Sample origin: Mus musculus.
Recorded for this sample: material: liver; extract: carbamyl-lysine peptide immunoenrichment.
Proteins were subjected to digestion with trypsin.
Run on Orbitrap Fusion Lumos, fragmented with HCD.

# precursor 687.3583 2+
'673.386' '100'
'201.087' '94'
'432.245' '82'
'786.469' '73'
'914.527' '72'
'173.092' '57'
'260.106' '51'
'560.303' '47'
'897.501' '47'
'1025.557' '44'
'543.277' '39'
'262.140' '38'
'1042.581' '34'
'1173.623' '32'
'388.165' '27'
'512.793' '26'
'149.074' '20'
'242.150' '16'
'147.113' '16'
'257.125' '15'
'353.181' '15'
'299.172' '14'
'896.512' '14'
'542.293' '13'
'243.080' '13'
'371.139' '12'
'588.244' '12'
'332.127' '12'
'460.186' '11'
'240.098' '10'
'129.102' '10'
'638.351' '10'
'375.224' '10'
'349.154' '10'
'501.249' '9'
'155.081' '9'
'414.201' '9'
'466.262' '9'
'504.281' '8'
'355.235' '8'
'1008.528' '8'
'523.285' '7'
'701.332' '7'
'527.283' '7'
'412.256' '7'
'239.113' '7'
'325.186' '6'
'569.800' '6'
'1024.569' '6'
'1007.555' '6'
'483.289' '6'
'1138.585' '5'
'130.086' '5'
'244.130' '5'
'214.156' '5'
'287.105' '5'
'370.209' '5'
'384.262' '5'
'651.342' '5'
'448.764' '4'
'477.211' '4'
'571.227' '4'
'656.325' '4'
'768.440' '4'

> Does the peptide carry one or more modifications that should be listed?
No modification to report.

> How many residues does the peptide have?
It has 12 residues.

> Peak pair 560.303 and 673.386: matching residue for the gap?
Delta = 113.083; match: leucine or isoleucine (L/I) (residue mass 113.084).

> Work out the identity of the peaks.
129.102 y1-H2O; 130.086 y1-NH3; 147.113 y1; 173.092 a2; 201.087 b2; 214.156 int(QI-CO); 242.150 int(QI); 244.130 y2-H2O; 257.125 int(QQ); 260.106 int(MQ); 262.140 y2; 299.172 int(LQG); 332.127 b3; 355.235 int(QIL); 370.209 int(QQI); 375.224 y3; 388.165 int(MQQ); 412.256 int(ILQG); 414.201 int(QGLD); 432.245 y4; 448.764 y8-H2O^2; 460.186 b4; 483.289 int(QQIL); 501.249 int(MQQI); 512.793 y9-H2O^2; 542.293 y5-H2O; 543.277 y5-NH3; 560.303 y5; 588.244 b5; 673.386 y6; 701.332 b6; 786.469 y7; 896.512 y8-H2O; 897.501 y8-NH3; 914.527 y8; 1024.569 y9-H2O; 1025.557 y9-NH3; 1042.581 y9; 1173.623 y10

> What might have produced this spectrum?
AEMQQILQGLDK (0.99)

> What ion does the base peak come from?
Peak m/z 673.386 -> y6: the last 6 residues (LQGLDK), charge 1+.

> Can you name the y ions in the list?
y1, y2, y3, y4, y5, y6, y7, y8, y9 and y10.

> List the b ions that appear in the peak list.
b2, b3, b4, b5 and b6.